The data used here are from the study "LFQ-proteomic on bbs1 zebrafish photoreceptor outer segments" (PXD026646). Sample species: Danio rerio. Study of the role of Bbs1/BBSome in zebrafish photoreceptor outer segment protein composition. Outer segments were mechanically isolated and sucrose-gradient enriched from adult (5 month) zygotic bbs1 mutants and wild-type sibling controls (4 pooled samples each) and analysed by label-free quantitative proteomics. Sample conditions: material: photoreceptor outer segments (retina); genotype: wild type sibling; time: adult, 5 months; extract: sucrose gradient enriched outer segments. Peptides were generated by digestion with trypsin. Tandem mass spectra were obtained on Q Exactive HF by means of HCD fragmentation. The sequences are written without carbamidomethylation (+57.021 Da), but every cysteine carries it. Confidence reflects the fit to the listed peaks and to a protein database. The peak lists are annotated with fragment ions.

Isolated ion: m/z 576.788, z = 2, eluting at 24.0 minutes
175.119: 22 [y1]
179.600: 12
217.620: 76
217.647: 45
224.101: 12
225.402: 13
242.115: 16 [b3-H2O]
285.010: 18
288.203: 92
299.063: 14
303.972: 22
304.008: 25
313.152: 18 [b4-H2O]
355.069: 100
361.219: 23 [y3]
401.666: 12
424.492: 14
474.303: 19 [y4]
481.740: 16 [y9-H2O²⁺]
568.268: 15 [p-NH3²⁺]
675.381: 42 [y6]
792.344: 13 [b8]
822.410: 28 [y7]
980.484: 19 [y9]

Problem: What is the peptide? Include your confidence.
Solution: ATSAM(+15.99)SNISVR
How sure: 99%

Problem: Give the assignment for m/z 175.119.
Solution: Ion: y1. m/z: 175.119. Corresponds to the last residue (R), charge 1+.